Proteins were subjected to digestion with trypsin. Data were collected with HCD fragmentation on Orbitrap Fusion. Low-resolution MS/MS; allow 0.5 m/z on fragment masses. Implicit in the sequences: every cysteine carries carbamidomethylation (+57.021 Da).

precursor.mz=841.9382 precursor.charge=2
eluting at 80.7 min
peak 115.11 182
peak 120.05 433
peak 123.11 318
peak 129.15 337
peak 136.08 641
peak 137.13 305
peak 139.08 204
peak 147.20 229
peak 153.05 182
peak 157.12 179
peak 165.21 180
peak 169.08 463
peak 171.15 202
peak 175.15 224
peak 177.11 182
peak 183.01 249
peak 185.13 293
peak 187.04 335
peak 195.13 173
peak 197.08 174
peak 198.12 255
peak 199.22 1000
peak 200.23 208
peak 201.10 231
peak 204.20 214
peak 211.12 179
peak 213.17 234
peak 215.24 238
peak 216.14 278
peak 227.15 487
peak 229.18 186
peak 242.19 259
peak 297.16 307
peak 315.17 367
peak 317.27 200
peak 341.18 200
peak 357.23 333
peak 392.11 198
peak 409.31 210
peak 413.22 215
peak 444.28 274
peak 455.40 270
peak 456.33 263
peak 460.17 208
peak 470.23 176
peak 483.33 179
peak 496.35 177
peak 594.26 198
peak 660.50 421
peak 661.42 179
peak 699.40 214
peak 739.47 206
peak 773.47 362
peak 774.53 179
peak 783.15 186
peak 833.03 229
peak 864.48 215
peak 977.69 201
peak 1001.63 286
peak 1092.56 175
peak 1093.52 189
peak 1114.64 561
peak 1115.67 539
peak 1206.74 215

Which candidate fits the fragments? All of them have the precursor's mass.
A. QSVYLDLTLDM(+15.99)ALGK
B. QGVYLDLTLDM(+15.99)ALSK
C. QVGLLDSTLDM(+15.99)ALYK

Option A, QSVYLDLTLDM(+15.99)ALGK. The b and y ion matches total 8 for A, 2 for B and 2 for C.

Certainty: secure
Marked peaks: 129.15: y1-H2O, 136.08: imm(Y), 147.20: y1, 198.12: b2-H2O, 199.22: b2-NH3, 204.20: y2, 216.14: b2, 297.16: b3-H2O, 315.17: b3, 317.27: y3, 460.17: b4-H2O, 833.03: p-H2O++, 864.48: y8, 977.69: y9, 1092.56: y10